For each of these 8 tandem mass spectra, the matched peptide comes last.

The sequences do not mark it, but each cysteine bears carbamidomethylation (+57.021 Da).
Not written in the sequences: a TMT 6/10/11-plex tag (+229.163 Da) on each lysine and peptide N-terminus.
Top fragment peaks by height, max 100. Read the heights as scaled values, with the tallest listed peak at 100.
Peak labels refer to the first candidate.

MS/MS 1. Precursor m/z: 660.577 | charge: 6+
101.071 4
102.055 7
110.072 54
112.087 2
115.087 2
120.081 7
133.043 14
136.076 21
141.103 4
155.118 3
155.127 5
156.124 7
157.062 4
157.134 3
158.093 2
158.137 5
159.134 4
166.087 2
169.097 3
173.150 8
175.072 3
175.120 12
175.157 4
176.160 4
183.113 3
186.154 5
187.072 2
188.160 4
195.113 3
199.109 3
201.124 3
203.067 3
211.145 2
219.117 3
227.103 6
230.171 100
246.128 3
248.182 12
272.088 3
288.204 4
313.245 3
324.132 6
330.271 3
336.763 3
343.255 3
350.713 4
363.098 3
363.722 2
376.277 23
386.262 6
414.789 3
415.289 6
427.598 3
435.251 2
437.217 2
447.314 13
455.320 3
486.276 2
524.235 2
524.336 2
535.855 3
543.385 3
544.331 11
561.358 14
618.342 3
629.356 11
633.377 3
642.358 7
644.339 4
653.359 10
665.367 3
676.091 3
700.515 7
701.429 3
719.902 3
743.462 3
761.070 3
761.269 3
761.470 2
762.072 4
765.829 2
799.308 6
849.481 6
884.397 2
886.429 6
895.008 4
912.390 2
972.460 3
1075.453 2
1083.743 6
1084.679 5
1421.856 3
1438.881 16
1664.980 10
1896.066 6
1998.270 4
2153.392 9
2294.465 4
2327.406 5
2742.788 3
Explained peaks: 175.120 [y(1) +R], 1083.743 [y(5)], 1438.881 [y(8) +PEE], 1664.980 [y(10) +PE], 343.255 [b(1) +L], 700.515 [b(2) +K], 1084.679 [b(6)], 2294.465 [b(13)], 158.093 [y(1)-17], 1421.856 [y(8)-17], 102.055 [Imm-E], 112.087 [Imm-R-17], 230.171 [whole tag]
Matches: {"LKPATDKDGKPLLPEPEEKPKPR": "90%"}
Theoretical neutral mass: 3957.4208 Da
Precursor neutral mass: 3957.418 Da

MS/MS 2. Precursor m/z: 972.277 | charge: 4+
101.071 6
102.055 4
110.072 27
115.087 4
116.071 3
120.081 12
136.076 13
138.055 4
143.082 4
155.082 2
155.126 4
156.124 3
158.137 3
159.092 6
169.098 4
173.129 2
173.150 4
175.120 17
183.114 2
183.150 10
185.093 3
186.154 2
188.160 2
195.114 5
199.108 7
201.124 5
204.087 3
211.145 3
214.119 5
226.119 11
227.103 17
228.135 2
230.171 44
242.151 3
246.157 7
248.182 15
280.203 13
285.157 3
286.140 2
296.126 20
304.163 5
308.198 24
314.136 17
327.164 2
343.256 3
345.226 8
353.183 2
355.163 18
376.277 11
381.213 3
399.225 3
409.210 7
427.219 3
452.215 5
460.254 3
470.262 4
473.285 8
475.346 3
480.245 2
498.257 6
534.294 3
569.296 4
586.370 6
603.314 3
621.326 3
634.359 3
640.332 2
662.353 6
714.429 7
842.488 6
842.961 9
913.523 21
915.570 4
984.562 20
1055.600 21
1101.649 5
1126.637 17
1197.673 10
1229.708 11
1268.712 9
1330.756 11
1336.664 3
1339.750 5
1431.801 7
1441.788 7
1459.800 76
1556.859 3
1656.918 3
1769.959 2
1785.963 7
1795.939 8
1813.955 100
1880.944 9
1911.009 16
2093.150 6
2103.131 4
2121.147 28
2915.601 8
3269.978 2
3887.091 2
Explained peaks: 175.120 [y(1) +R], 246.157 [y(2) +A], 345.226 [y(3) +V], 473.285 [y(4) +Q], 586.370 [y(5) +L], 714.429 [y(6) +Q], 842.488 [y(7) +Q], 913.523 [y(8) +A], 984.562 [y(9) +A], 1055.600 [y(10) +A], 1126.637 [y(11) +A], 1197.673 [y(12) +A], 1268.712 [y(13) +A], 1339.750 [y(14) +A], 915.570 [b(4)], 1101.649 [b(5) +W], 1229.708 [b(6) +Q], 1330.756 [b(7) +T], 1459.800 [b(8) +E], 1556.859 [b(9) +P], 842.961 [b(10)^2+ +Q], 1813.955 [b(11) +E], 1911.009 [b(12) +P], 2121.147 [b(14) +PI], 1441.788 [b(8)-18], 1795.939 [b(11)-18], 2103.131 [b(14)-18], 1431.801 [a(8)], 1785.963 [a(11)], 2093.150 [a(14)], 115.087 [internal-AA-28], 143.082 [internal-AA], 173.129 [internal-SL-28], 183.114 [internal-SL-18], 183.150 [internal-PI-28], 195.114 [internal-PP], 199.108 [internal-EP-28], 201.124 [internal-SL], 211.145 [internal-PI], 214.119 [internal-AAA], 226.119 [internal-PQ], 227.103 [internal-EP], 228.135 [internal-QV], 242.151 [internal-QL], 285.157 [internal-AAAA], 296.126 [internal-PES-18], 308.198 [internal-PPI], 314.136 [internal-PES], 355.163 [internal-EPQ], 427.219 [internal-IPES], 452.215 [internal-PQEP], 498.257 [internal-PESLA], 534.294 [internal-PPIPE], 569.296 [internal-PESLAA], 621.326 [internal-PPIPES], 662.353 [internal-PQEPPI], 101.071 [Imm-Q], 102.055 [Imm-E], 159.092 [Imm-W], 230.171 [whole tag]
Matches: {"QKAEWQTEPQEPPIPESLAAAAAAAQQLQVAR": "99%"}
Theoretical neutral mass: 3885.0790 Da
Precursor neutral mass: 3885.079 Da

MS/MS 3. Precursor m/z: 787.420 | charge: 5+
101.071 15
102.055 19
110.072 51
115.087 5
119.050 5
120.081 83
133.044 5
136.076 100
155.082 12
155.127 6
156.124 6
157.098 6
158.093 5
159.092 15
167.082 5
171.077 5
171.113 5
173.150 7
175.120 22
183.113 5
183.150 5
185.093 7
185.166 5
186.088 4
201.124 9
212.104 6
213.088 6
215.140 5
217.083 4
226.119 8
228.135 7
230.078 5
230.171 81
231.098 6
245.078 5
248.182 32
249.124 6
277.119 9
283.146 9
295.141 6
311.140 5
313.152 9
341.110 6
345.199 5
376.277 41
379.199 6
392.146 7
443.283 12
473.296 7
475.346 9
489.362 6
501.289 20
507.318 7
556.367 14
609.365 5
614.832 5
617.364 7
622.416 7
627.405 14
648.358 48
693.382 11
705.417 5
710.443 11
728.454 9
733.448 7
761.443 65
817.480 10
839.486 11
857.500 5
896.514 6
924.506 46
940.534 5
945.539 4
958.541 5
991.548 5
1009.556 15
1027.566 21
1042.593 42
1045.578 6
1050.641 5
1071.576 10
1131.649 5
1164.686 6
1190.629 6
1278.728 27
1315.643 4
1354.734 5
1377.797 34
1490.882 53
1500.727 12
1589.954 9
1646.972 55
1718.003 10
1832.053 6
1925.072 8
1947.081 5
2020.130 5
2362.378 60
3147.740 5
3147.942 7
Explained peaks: 175.120 [y(1) +R], 617.364 [y(5)], 817.480 [y(7) +SL], 945.539 [y(8) +Q], 1042.593 [y(9) +P], 1354.734 [y(12) +PSQ], 443.283 [b(2) +NV], 556.367 [b(3) +I], 627.405 [b(4) +A], 728.454 [b(5) +T], 857.500 [b(6) +E], 958.541 [b(7) +T], 1045.578 [b(8) +S], 158.093 [y(1)-17], 710.443 [b(5)-18], 839.486 [b(6)-18], 940.534 [b(7)-18], 1027.566 [b(8)-18], 1190.629 [b(9)-18], 295.141 [internal-PSQ-18], 313.152 [internal-PSQ], 609.365 [internal-PPTTVI], 101.071 [Imm-Q], 102.055 [Imm-E], 136.076 [Imm-Y], 230.171 [whole tag]
Matches: {"NVIATETSYVTGSTM[Oxidation]PPTTVILGPSQPQSLIVTER": "90%"}
Theoretical neutral mass: 3932.0655 Da
Precursor neutral mass: 3932.064 Da

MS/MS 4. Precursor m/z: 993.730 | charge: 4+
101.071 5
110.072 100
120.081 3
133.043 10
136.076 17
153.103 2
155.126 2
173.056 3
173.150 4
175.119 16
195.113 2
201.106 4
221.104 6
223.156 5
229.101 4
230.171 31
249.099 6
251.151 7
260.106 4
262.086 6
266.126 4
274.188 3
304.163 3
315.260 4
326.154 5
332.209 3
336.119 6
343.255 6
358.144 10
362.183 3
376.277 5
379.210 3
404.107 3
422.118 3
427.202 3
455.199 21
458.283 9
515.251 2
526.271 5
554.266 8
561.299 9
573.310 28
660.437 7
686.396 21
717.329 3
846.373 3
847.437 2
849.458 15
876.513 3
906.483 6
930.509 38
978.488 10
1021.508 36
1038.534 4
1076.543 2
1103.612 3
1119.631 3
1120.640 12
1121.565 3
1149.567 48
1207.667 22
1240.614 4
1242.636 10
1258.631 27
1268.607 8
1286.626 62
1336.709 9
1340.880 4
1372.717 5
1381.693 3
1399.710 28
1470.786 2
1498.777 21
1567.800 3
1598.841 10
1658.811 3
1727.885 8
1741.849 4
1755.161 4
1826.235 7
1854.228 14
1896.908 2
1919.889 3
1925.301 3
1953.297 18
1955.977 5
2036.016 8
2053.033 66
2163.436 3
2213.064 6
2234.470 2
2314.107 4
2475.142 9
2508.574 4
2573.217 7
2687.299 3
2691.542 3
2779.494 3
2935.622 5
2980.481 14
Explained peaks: 175.119 [y(1) +R], 660.437 [y(3) +QK], 876.513 [y(5) +SE], 1120.640 [y(7) +PF], 1207.667 [y(8) +S], 1336.709 [y(9) +E], 1598.841 [y(11) +VY], 1727.885 [y(12) +E], 1955.977 [y(14) +PM], 978.488 [y(14)^2+], 2053.033 [y(15) +P], 2213.064 [y(16) +C], 2314.107 [y(17) +T], 2573.217 [y(19) +VC], 343.255 [b(1) +I], 458.283 [b(2) +D], 573.310 [b(3) +D], 686.396 [b(4) +I], 849.458 [b(5) +Y], 906.483 [b(6) +G], 1021.508 [b(7) +D], 1149.567 [b(8) +Q], 1286.626 [b(9) +H], 1399.710 [b(10) +L], 1498.777 [b(11) +V], 1658.811 [b(12) +C], 1919.889 [b(14) +TC], 1103.612 [y(7)-17], 2036.016 [y(15)-17], 1268.607 [b(9)-18], 1381.693 [b(10)-18], 1741.849 [b(13)-18], 315.260 [a(1)], 1121.565 [a(8)], 1258.631 [a(9)], 1470.786 [a(11)], 173.056 [internal-GD], 195.113 [internal-PP], 201.106 [internal-PM-28], 223.156 [internal-HL-28], 229.101 [internal-PM], 251.151 [internal-HL], 260.106 [internal-VC], 262.086 [internal-CT], 266.126 [internal-QH], 326.154 [internal-PPM], 336.119 [internal-YGD], 358.144 [internal-PME], 379.210 [internal-QHL], 404.107 [internal-CTC-18], 422.118 [internal-CTC], 455.199 [internal-PPME], 554.266 [internal-PPMEV], 717.329 [internal-PPMEVY], 101.071 [Imm-Q], 110.072 [Imm-H], 120.081 [Imm-F], 133.043 [Imm-C(cam)], 136.076 [Imm-Y], 230.171 [whole tag]
Matches: {"IDDIYGDQHLVCTCPPMEVYESPFSEQKR": "99%"}
Theoretical neutral mass: 3970.8945 Da
Precursor neutral mass: 3970.891 Da

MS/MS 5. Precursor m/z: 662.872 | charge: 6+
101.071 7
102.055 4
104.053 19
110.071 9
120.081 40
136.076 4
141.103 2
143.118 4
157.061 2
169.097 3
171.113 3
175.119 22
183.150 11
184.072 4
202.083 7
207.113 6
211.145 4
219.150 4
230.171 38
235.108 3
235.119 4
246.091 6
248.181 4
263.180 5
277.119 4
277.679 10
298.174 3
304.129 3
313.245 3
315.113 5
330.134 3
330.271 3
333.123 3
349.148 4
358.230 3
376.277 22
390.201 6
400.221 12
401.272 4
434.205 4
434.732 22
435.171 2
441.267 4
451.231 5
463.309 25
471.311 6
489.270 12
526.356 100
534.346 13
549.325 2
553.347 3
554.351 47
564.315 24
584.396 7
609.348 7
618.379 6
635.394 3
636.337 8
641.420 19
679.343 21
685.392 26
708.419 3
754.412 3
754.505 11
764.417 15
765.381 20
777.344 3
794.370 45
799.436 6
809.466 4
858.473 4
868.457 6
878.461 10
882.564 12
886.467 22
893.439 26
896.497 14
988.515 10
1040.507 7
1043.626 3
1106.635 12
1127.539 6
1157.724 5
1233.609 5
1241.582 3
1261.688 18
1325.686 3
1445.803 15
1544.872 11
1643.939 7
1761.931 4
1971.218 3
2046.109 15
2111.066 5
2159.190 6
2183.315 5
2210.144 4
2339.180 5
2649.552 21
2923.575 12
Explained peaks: 376.277 [y(1) +K], 463.309 [y(2) +S], 534.346 [y(3) +A], 635.394 [y(4) +T], 390.201 [b(1) +C], 489.270 [b(2) +V], 636.337 [b(3) +F], 765.381 [b(4) +E], 878.461 [b(5) +L], 1761.931 [b(11)], 2111.066 [b(14) +PHD], 2210.144 [b(15) +V], 2339.180 [b(16) +E], 2923.575 [b(19) +INK], 102.055 [Imm-E], 110.071 [Imm-H], 120.081 [Imm-F], 230.171 [whole tag]
Matches: {"CVFELPAENDKPHDVEINKIISTTASK": "99%"}
Theoretical neutral mass: 3971.1849 Da
Precursor neutral mass: 3971.188 Da

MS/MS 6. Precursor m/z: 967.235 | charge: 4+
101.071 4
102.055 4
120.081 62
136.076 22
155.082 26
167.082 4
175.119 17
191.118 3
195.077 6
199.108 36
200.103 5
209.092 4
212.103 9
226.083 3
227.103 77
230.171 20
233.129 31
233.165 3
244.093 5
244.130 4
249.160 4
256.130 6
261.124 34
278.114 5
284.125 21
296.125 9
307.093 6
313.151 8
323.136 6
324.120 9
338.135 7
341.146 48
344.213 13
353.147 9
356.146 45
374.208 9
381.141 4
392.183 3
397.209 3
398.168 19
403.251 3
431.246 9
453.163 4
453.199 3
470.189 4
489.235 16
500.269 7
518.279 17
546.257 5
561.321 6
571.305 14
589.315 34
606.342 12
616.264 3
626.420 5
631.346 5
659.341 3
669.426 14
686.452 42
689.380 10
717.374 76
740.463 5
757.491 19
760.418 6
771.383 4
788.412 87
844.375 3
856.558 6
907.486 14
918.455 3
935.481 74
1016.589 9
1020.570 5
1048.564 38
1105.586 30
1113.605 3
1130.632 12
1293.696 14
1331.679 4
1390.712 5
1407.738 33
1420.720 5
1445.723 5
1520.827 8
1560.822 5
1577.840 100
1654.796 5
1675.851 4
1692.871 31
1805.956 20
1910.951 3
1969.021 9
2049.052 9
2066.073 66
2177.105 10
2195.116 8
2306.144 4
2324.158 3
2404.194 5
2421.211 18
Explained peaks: 175.119 [y(1) +R], 686.452 [y(4) +PGK], 757.491 [y(5) +A], 856.558 [y(6) +V], 1016.589 [y(7) +C], 1130.632 [y(8) +N], 1293.696 [y(9) +Y], 1407.738 [y(10) +N], 1520.827 [y(11) +I], 1577.840 [y(12) +G], 1692.871 [y(13) +D], 1805.956 [y(14) +L], 1969.021 [y(15) +Y], 2066.073 [y(16) +P], 2195.116 [y(17) +E], 2324.158 [y(18) +E], 2421.211 [y(19) +P], 344.213 [b(1) +N], 431.246 [b(2) +S], 518.279 [b(3) +S], 589.315 [b(4) +A], 717.374 [b(5) +Q], 788.412 [b(6) +A], 935.481 [b(7) +F], 1048.564 [b(8) +L], 1105.586 [b(9) +G], 1331.679 [b(11) +PE], 1445.723 [b(12) +N], 669.426 [y(4)-17], 740.463 [y(5)-17], 1113.605 [y(8)-17], 1390.712 [y(10)-17], 1560.822 [y(12)-17], 1675.851 [y(13)-17], 2049.052 [y(16)-17], 2177.105 [y(17)-18], 2306.144 [y(18)-18], 2404.194 [y(19)-17], 500.269 [b(3)-18], 571.305 [b(4)-18], 771.383 [b(6)-17], 918.455 [b(7)-17], 1654.796 [b(14)-17], 403.251 [a(2)], 561.321 [a(4)], 689.380 [a(5)], 760.418 [a(6)], 907.486 [a(7)], 1020.570 [a(8)], 155.082 [internal-GP], 199.108 [internal-PE-28], 200.103 [internal-AQ], 209.092 [internal-PE-18], 212.103 [internal-NP], 226.083 [internal-EN-18], 227.103 [internal-PE], 233.129 [internal-PY-28], 244.093 [internal-EN], 261.124 [internal-PY], 278.114 [internal-NY], 284.125 [internal-GPE], 323.136 [internal-PEN-18], 338.135 [internal-PEE-18], 341.146 [internal-PEN], 356.146 [internal-PEE], 374.208 [internal-PYL], 392.183 [internal-YLD], 397.209 [internal-LGPE], 398.168 [internal-GPEN], 453.199 [internal-PEEP], 470.189 [internal-ENPE], 489.235 [internal-PYLD], 546.257 [internal-PYLDG], 616.264 [internal-PEEPY], 659.341 [internal-PYLDGI], 101.071 [Imm-Q], 102.055 [Imm-E], 120.081 [Imm-F], 136.076 [Imm-Y], 230.171 [whole tag]
Matches: {"NSSAQAFLGPENPEEPYLDGINYNCVAPGKR": "99%"}
Theoretical neutral mass: 3864.9147 Da
Precursor neutral mass: 3864.911 Da

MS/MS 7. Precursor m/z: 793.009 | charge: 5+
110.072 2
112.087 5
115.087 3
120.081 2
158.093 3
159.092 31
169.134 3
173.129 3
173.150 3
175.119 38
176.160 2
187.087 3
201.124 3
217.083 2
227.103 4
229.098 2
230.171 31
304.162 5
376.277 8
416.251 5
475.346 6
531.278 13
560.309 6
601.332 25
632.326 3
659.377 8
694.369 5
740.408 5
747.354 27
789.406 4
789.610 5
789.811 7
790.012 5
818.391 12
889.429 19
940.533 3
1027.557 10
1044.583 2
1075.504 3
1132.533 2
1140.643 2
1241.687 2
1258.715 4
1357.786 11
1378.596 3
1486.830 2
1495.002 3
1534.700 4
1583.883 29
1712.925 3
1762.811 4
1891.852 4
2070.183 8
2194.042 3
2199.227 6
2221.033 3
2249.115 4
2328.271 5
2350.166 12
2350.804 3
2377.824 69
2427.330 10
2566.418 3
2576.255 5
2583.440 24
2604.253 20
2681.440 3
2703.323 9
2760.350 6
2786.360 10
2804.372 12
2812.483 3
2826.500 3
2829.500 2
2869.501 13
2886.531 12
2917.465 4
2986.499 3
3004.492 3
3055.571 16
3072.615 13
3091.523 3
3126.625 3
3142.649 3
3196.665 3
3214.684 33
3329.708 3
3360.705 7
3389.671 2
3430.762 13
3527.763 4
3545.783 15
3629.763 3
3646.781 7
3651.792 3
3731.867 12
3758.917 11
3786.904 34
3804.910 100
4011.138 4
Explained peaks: 175.119 [y(1) +R], 304.162 [y(2) +E], 601.332 [y(5) +PIS], 1044.583 [y(9)], 1258.715 [y(11) +TI], 1357.786 [y(12) +V], 1486.830 [y(13) +E], 1583.883 [y(14) +P], 1712.925 [y(15) +E], 2070.183 [y(16) +K], 2199.227 [y(17) +E], 2328.271 [y(18) +E], 2427.330 [y(19) +V], 2583.440 [y(20) +R], 2829.500 [y(22) +MD], 2886.531 [y(23) +G], 3072.615 [y(24) +W], 3214.684 [y(26) +AA], 3329.708 [y(27) +D], 3430.762 [y(28) +T], 3545.783 [y(29) +D], 416.251 [b(1) +W], 531.278 [b(2) +D], 632.326 [b(3) +T], 747.354 [b(4) +D], 818.391 [b(5) +A], 889.429 [b(6) +A], 1075.504 [b(7) +W], 1132.533 [b(8) +G], 1378.596 [b(10) +MD], 1534.700 [b(11) +R], 1762.811 [b(13) +VE], 1891.852 [b(14) +E], 2249.115 [b(15) +K], 2604.253 [b(18) +EPE], 2703.323 [b(19) +V], 2804.372 [b(20) +T], 2917.465 [b(21) +I], 3004.492 [b(22) +S], 3091.523 [b(23) +S], 3360.705 [b(25) +IR], 3786.904 [b(29)], 158.093 [y(1)-17], 740.408 [y(6)-17], 940.533 [y(8)-17], 1027.557 [y(9)-17], 1140.643 [y(10)-17], 1241.687 [y(11)-17], 2566.418 [y(20)-17], 2681.440 [y(21)-17], 2812.483 [y(22)-17], 2869.501 [y(23)-17], 3055.571 [y(24)-17], 3126.625 [y(25)-17], 3196.665 [y(26)-18], 3527.763 [y(29)-18], 2786.360 [b(20)-18], 2986.499 [b(22)-18], 2576.255 [a(18)], 3758.917 [a(29)], 789.406 [parent-18^5+], 789.610 [parent-17^5+], 173.129 [internal-VT-28], 201.124 [internal-VT], 217.083 [internal-DT], 227.103 [internal-EP], 112.087 [Imm-R-17], 159.092 [Imm-W], 230.171 [whole tag], 789.811 [parent-17^5+ isotope], 790.012 [parent-17^5+ 2nd isotope]
Matches: {"WDTDAAWGMDRVEEKEPEVTISSIRPISER": "99%"}
Theoretical neutral mass: 3960.0093 Da
Precursor neutral mass: 3960.009 Da

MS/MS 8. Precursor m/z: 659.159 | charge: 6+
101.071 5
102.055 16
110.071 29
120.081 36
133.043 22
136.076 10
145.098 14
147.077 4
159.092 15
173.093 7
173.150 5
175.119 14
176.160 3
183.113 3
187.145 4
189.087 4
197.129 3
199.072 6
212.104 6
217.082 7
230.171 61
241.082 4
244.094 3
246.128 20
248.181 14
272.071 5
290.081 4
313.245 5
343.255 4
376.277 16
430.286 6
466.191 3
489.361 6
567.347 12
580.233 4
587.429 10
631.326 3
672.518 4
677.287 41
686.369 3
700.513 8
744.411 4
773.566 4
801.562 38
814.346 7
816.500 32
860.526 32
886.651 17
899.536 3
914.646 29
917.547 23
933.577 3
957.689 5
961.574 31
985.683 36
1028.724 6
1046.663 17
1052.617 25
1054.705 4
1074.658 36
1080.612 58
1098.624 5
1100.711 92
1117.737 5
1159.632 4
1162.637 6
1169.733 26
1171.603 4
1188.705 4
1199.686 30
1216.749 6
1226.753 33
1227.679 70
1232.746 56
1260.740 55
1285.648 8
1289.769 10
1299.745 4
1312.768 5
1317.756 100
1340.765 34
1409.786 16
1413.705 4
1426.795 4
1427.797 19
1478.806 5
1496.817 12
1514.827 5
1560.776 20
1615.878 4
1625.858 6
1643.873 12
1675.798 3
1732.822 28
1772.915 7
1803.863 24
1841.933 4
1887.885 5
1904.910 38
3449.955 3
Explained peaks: 175.119 [y(1) +R], 466.191 [y(3) +MC], 580.233 [y(4) +N], 677.287 [y(5) +P], 814.346 [y(6) +H], 1171.603 [y(7) +K], 1285.648 [y(8) +N], 1413.705 [y(9) +Q], 1560.776 [y(10) +F], 1675.798 [y(11) +D], 1732.822 [y(12) +G], 1803.863 [y(13) +A], 1904.910 [y(14) +T], 816.500 [b(3) +NKD], 917.547 [b(4) +T], 1080.612 [b(5) +Y], 1227.679 [b(6) +F], 1340.765 [b(7) +L], 1427.797 [b(8) +S], 1514.827 [b(9) +S], 1643.873 [b(10) +E], 1772.915 [b(11) +E], 1887.885 [y(14)-17], 899.536 [b(4)-18], 1409.786 [b(8)-18], 1496.817 [b(9)-18], 1625.858 [b(10)-18], 1052.617 [a(5)], 1199.686 [a(6)], 1312.768 [a(7)], 1615.878 [a(10)], 244.094 [internal-AGD], 101.071 [Imm-Q], 102.055 [Imm-E], 110.071 [Imm-H], 120.081 [Imm-F], 133.043 [Imm-C(cam)], 136.076 [Imm-Y], 230.171 [whole tag]
Matches: {"NKDTYFLSSEECITAGDFQNKHPNMCR": "98%"}
Theoretical neutral mass: 3948.9166 Da
Precursor neutral mass: 3948.910 Da

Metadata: Taxonomy: Homo sapiens. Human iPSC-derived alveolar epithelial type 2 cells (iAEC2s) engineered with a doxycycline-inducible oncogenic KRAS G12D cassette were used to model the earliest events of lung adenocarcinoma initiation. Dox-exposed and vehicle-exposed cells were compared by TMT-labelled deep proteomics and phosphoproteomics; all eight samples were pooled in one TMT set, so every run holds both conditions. The digest was prepared with trypsin. Measurements were performed with Q Exactive HF-X as the instrument. Charge deconvolution was applied to those fragments whose charge was readable.